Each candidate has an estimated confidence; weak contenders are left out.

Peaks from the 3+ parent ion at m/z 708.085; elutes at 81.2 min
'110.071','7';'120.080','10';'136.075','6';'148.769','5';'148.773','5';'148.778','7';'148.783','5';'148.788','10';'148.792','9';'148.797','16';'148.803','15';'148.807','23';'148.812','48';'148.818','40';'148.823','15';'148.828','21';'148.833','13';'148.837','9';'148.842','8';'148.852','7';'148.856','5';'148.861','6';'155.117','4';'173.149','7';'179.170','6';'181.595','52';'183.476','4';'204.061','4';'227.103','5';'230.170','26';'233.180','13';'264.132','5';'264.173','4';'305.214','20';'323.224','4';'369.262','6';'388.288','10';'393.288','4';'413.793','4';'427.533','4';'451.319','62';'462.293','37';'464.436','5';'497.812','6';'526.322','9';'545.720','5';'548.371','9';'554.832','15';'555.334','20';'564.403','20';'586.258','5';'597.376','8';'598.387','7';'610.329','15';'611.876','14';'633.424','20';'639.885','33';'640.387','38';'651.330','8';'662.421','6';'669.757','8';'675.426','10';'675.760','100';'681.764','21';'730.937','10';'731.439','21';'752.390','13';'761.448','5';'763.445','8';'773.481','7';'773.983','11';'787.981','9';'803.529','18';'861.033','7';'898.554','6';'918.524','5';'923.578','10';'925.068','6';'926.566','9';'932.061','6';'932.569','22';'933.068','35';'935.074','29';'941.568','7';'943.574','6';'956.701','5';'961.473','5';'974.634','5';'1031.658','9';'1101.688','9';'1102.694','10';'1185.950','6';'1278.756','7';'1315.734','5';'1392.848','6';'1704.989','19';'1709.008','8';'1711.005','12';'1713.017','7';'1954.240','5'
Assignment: (+304.21)-K(+304.21)ADAGGLGIS(+79.97)IK(+304.21)
Certainty: confident, 99%
Mods: a TMTpro tag on the N-terminus, a TMTpro tag on K1, phosphorylation on S10 and a TMTpro tag on K12; Chemical formula: C73[13C]21H164N17[15N]6O28P; Matched intensity: 27%; Bond coverage: 8 of 11; Taxon: Mus musculus; Observed mass: 2121.233 Da; Residues whose order the peaks leave open: A2-D3, L7-G8, I9-S10
Labelled peaks:
* 451.319 = y1
* 564.403 = y2
* 369.262 = b1++
* 923.578 = b3
* 462.293 = b3++
* 497.812 = b4++
* 526.322 = b5++
* 554.832 = b6++
* 1278.756 = b8
* 639.885 = b8++
* 633.424 = y3-H3PO4
* 803.529 = y5-H3PO4
* 1101.688 = y9-H3PO4
* 730.937 = b10-H3PO4++
* 675.426 = precursor-H3PO4+++
* 305.214 = whole tag
* 555.334 = b6++ iso1
* 640.387 = b8++ iso1
* 1102.694 = y9-H3PO4 iso1

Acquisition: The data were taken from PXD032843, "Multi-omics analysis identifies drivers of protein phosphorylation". The sample was prepared from Mus musculus. Sample conditions: strain: Collaborative Cross strains (mixed in multiplex); material: heart; treatment: fasted 6 hours; extract: Fe-NTA phosphopeptide enrichment; multiplexed samples: male and female mice of 58 Collaborative Cross strains plus pooled reference. The peptides result from digestion with trypsin. Note that fragmentation was by HCD.